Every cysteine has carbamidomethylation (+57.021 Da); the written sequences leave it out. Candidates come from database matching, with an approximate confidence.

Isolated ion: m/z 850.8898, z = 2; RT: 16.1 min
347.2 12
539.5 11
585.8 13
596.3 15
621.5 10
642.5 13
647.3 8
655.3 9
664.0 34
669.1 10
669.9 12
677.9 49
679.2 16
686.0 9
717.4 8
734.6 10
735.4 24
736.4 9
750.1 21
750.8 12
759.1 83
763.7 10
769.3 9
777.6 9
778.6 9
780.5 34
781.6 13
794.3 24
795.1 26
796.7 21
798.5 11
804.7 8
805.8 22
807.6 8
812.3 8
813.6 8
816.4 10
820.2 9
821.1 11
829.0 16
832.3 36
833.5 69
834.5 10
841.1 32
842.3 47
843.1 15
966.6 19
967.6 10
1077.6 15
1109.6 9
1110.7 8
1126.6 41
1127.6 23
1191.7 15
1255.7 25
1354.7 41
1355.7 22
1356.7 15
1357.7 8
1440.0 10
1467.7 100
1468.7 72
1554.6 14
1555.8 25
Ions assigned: y3 +ISK 347.2 | y6 +RNY 780.5 | y8 +GE 966.6 | y9 +C 1126.6 | y10 +E 1255.7 | y11 +T 1356.7 | y11^2 679.2 | y12^2 +C 759.1 | b6 735.4 | b9 +GER 1077.6 | b9^2 539.5 | b10 +N 1191.7 | b10^2 596.3 | b11 +Y 1354.7 | b11^2 677.9 | b12 +I 1467.7 | b12^2 734.6 | b13 +S 1554.6 | y9-NH3 1109.6 | b6-H2O 717.4 | precursor-H2O^2 842.3 | b6 isotope 736.4 | y6 isotope 781.6 | y8 isotope 967.6 | y9 isotope 1127.6 | b11 isotope 1355.7 | y11 isotope 1357.7 | b12 isotope 1468.7
Putative peptide: LACTECGERNYISK, 99%
Modifications: only the fixed ones | Chemical formula: C69H113N21O25S2 | Explained intensity: 57% | Cleavages seen: 11 of 13 | Measured neutral mass: 1699.765 Da | Order not shown by the fragments: L1-A2, G7-E8

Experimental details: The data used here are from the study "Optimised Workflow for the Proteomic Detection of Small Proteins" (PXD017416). Species: Bacillus subtilis subsp. subtilis str. 168. Sample details: strain: 168 trp+; material: cells (intracellular proteins); extract: Lys-C digest; method: LTQ Orbitrap Elite, CID. Acquired with CID fragmentation. Expect fragment mass errors of up to 0.5 m/z.